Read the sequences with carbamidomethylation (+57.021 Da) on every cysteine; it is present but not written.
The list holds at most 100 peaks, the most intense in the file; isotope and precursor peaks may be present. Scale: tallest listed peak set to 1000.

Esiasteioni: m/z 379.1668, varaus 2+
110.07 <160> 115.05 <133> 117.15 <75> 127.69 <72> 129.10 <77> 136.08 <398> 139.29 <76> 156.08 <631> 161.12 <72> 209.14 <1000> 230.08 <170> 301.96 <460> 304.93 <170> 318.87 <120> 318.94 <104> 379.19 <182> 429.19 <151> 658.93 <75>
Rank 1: GGDVSWH (high, 90%)
Modified residues: none | Chemical formula: C33H44N10O11 | Explained intensity: 30% | Backbone bonds with an ion: 4 of 6 | Observed mass: 756.319 Da | Specificity: one end was not made by the enzyme | Order taken from the database: S5-W6
Peak assignments:
110.07 → immonium H
115.05 → b2
156.08 → y1
230.08 → b3
429.19 → y3

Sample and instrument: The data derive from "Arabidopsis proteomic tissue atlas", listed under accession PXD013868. Sample source (organism): Arabidopsis thaliana. Tissues homogenized, trypsin digested; full proteome fractionated by hydrophilic strong anion exchange (24 fractions), phosphopeptides IMAC-enriched and basic RP fractionated; native SEC (Superose 6, 80 fractions); DDA on Q Exactive HF. Recorded for this sample: strain: Columbia-0; genotype: wild type. The enzyme used for digestion was trypsin. The spectra come from Q Exactive HF, and fragmentation was by HCD.